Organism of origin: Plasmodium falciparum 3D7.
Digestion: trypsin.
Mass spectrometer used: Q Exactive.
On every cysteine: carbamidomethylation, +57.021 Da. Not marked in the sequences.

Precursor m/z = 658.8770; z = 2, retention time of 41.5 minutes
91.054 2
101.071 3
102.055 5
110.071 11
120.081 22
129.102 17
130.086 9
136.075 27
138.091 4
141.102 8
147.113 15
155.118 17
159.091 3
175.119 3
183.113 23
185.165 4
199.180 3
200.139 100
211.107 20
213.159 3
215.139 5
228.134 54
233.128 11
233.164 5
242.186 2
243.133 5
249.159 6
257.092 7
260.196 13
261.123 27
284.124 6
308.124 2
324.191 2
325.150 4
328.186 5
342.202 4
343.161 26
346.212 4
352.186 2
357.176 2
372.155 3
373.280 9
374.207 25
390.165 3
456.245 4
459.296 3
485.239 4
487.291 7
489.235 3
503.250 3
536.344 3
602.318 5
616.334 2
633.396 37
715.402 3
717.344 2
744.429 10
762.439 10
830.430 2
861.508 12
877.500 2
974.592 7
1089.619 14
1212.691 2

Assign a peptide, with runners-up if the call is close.
NLDLVEPYILK
Estimated confidence: confident, 99%

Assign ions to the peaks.
Imm-E at 102.055, y1-H2O at 129.102, y1-NH3 at 130.086, Imm-Y at 136.075, y1 at 147.113, int LV-CO at 185.165, a2 at 200.139, b2-NH3 at 211.107, int LV at 213.159, b2 at 228.134, int PY-CO at 233.128, y2-H2O at 242.186, y2 at 260.196, int PY at 261.123, b3-H2O at 325.150, int DLV at 328.186, int LDL at 342.202, b3 at 343.161, int EPY-H2O at 372.155, y3 at 373.280, int PYI at 374.207, int EPY at 390.165, b4 at 456.245, int PYIL at 487.291, int VEPY at 489.235, int EPYI at 503.250, y4 at 536.344, y5 at 633.396, y6-H2O at 744.429, y6 at 762.439, y7 at 861.508, y8 at 974.592, y9 at 1089.619